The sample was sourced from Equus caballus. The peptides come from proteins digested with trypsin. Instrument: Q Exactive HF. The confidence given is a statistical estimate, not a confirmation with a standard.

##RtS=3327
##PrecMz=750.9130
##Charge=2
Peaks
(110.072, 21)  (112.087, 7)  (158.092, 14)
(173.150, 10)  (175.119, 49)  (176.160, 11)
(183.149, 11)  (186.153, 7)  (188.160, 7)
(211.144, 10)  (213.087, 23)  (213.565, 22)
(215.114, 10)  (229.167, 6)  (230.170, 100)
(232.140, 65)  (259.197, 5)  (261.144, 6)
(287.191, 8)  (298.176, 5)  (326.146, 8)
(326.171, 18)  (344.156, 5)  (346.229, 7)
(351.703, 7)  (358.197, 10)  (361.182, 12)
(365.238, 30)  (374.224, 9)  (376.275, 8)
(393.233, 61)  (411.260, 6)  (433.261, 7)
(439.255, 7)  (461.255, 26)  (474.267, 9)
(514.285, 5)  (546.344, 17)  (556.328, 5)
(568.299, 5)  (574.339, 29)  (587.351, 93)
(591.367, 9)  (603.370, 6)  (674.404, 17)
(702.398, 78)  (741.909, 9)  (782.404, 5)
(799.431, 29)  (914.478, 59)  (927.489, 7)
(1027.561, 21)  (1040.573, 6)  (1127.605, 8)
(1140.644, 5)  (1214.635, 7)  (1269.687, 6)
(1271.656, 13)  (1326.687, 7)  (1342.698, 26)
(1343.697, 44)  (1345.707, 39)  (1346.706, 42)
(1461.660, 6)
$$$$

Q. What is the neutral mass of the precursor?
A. With 1.00728 as the proton mass, (m/z − 1.00728) × 2 = 1499.811 Da.

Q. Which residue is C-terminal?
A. The residue is arginine (R).

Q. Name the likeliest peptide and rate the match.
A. {"(+229.16)-GSSLQPDLIEGR": 0.99}

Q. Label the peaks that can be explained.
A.
y1 +R: 175.119
y2 +G: 232.140
y3 +E: 361.182
y4 +I: 474.267
y5 +L: 587.351
y8 +QPD: 927.489
y9 +L: 1040.573
y10 +S: 1127.605
y11 +S: 1214.635
b1 +(+229.16)-G: 287.191
b2 +S: 374.224
b3 +S: 461.255
b4 +L: 574.339
b5 +Q: 702.398
b7 +PD: 914.478
b8 +L: 1027.561
b9 +I: 1140.644
b10 +E: 1269.687
y1-NH3: 158.092
y2-NH3: 215.114
y3-NH3: 344.156
b4-H2O: 556.328
a1: 259.197
a2: 346.229
a3: 433.261
a4: 546.344
a5: 674.404
precursor-H2O++: 741.909
int. PD: 213.087
int. PDL: 326.171
int. PDLI: 439.255
int. PDLIE: 568.299
imm R-NH3: 112.087
whole tag: 230.170